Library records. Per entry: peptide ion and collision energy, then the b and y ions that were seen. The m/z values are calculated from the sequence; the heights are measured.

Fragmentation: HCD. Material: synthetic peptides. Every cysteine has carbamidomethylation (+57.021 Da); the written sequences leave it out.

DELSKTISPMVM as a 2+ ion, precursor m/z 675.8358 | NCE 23
150.058 <28>[y1] 245.077 <33>[b2]
249.127 <56>[y2] 358.161 <15>[b3]
380.167 <2>[y3] 445.193 <9>[b4]
477.220 <56>[y4] 486.256 <57>[b9(2+)]
551.776 <50>[b10(2+)] 553.801 <6>[y10(2+)]
564.252 <35>[y5] 573.288 <5>[b5]
601.310 <69>[b11(2+)] 674.336 <4>[b6]
677.336 <2>[y6] 778.384 <3>[y7]
787.420 <29>[b7] 874.452 <50>[b8]
906.479 <7>[y8] 971.504 <2>[b9]
993.511 <19>[y9] 1102.545 <100>[b10]
1106.595 <8>[y10] 1201.613 <18>[b11]

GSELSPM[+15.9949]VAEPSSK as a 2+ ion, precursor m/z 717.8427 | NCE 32
145.061 <10>[b2] 147.113 <13>[y1]
234.145 <12>[y2] 274.103 <37>[b3]
321.177 <7>[y3] 359.193 <9>[y7(2+)]
387.187 <11>[b4] 418.230 <100>[y4]
432.710 <3>[y8(2+)] 474.219 <22>[b5]
481.237 <65>[y9(2+)] 524.753 <9>[y10(2+)]
547.272 <15>[y5] 618.309 <31>[y6]
689.332 <1>[y13(2+)] 817.376 <3>[b8]
864.413 <10>[y8] 888.413 <2>[b9]
961.466 <80>[y9] 1017.456 <2>[b10]
1048.498 <36>[y10] 1161.582 <6>[y11]

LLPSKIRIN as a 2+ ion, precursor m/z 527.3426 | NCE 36
133.061 <3>[y1] 227.175 <9>[b2]
322.216 <6>[y5(2+)] 365.732 <11>[y6(2+)]
402.246 <6>[y3] 414.259 <97>[y7(2+)]
470.801 <7>[y8(2+)] 515.330 <23>[y4]
643.425 <26>[y5] 730.457 <62>[y6]
827.510 <100>[y7]

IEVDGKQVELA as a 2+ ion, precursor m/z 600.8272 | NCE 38
203.139 <24>[y2] 243.134 <100>[b2]
342.202 <5>[b3] 385.706 <1>[b7(2+)]
457.229 <3>[b4] 514.251 <1>[b5]
559.309 <2>[y5] 642.346 <6>[b6]
687.404 <1>[y6] 744.425 <4>[y7]
770.404 <16>[b7] 859.452 <5>[y8]
869.473 <10>[b8] 958.520 <5>[y9]
998.515 <7>[b9] 1087.563 <1>[y10]

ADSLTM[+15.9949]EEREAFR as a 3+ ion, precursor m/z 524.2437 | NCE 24
175.119 <1>[y1] 187.071 <21>[b2]
274.103 <9>[b3] 339.688 <2>[y5(2+)]
387.187 <2>[b4] 404.209 <3>[y6(2+)]
468.730 <3>[y7(2+)] 542.248 <15>[y8(2+)]
592.772 <99>[y9(2+)] 649.314 <24>[y10(2+)]
692.830 <100>[y11(2+)] 750.343 <27>[y12(2+)]

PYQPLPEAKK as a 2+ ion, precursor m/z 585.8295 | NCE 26
147.113 <4>[y1] 261.123 <33>[b2]
275.208 <2>[y2] 346.245 <4>[y3]
389.182 <60>[b3] 455.771 <4>[y8(2+)]
486.235 <1>[b4] 537.303 <6>[y9(2+)]
572.340 <13>[y5] 599.319 <4>[b5]
685.424 <2>[y6] 782.477 <100>[y7]
825.414 <2>[b7] 896.451 <3>[b8]
910.536 <12>[y8] 1024.546 <2>[b9]
1073.599 <7>[y9]